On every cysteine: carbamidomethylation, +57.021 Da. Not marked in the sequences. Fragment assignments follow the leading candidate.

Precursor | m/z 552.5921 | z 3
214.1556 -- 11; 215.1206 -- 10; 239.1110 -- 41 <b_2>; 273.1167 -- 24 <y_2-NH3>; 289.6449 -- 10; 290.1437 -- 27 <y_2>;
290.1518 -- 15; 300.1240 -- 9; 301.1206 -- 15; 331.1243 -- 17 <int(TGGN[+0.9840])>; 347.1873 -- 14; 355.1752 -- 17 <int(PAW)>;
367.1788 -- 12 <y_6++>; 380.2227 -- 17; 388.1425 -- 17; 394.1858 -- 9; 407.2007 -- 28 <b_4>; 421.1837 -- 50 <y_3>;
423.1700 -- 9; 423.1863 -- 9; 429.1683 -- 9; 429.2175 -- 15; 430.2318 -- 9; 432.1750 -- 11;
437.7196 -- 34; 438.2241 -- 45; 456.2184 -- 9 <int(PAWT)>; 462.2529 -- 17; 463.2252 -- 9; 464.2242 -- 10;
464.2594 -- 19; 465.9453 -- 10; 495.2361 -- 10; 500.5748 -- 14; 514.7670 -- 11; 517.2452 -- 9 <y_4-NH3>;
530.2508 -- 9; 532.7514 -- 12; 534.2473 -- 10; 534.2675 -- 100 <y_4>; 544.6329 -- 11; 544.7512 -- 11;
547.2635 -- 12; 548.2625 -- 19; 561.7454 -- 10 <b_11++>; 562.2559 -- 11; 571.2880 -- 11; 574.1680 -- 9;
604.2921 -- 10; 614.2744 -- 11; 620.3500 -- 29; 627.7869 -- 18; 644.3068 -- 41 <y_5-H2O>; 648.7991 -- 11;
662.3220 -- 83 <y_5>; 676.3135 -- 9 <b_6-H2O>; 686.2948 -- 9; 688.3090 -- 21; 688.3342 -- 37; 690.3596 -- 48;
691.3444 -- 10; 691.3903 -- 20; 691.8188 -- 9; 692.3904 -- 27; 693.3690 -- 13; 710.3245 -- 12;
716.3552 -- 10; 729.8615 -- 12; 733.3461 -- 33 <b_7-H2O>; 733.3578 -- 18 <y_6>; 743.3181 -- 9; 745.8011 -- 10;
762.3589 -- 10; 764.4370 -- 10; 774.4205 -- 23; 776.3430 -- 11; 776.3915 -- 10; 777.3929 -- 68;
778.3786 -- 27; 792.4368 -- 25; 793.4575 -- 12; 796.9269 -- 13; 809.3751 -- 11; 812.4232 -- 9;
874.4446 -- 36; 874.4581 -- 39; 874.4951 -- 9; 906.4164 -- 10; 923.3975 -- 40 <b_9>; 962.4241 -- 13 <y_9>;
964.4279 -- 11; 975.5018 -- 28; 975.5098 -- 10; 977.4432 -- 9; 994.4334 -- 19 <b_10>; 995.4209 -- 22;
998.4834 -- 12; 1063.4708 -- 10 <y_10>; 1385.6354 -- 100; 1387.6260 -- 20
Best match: THPAWTGGN[+0.9840]AQLMDR (confidence 95%)
Formula: C70H106N22O23S
Calculated mass: 1654.7522 Da
Bonds covered: 9 of 14
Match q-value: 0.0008
From protein: Large ribosomal subunit protein bL31 (rpmE, B8H4M5)
Residues: 43-57

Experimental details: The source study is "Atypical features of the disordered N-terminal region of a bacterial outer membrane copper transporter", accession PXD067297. Sample source (organism): Caulobacter vibrioides NA1000. The sample: strain: NA1000; medium: PYE. Digest: trypsin. Data were collected on timsTOF Pro.